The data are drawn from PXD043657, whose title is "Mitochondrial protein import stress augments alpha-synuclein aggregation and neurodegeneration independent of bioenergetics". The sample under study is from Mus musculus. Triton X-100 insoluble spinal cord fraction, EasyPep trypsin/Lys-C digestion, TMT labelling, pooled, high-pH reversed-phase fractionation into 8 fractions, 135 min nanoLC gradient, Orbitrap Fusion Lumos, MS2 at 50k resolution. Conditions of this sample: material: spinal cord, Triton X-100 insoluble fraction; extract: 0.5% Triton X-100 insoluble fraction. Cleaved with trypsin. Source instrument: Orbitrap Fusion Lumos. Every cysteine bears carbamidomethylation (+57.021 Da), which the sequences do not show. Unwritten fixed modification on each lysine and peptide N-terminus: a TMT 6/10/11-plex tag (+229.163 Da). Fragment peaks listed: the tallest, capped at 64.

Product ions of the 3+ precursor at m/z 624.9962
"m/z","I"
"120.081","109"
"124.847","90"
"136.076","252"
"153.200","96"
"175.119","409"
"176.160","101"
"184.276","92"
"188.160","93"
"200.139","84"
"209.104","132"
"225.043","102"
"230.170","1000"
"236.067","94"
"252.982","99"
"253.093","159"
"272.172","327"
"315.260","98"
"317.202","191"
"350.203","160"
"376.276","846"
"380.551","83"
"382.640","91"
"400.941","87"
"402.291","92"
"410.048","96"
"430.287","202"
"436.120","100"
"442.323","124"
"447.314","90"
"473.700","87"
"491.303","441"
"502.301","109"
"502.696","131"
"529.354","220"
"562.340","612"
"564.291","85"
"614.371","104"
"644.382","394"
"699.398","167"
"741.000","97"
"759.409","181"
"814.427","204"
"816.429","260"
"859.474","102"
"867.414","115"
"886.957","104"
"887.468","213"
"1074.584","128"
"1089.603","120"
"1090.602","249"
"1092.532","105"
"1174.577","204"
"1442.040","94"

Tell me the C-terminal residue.
Lysine [K].

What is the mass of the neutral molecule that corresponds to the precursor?
The neutral mass is 1871.967 Da, from (m/z − 1.00728) × 3.

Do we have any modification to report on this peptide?
Yes. Mods: deamidation on N5.

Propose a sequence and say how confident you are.
SLVDN[+0.9840]GAATDHADK
Confidence: 0.99

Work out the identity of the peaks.
376.28  y1
491.30  y2
562.34  y3
699.40  y4
350.20  y4^2
814.43  y5
317.20  b1
430.29  b2
529.35  b3
644.38  b4
759.41  b5
816.43  b6
887.47  b7
1174.58  b10
402.29  a2
859.47  a7
209.10  internal HA
253.09  internal DH
230.17  tag ion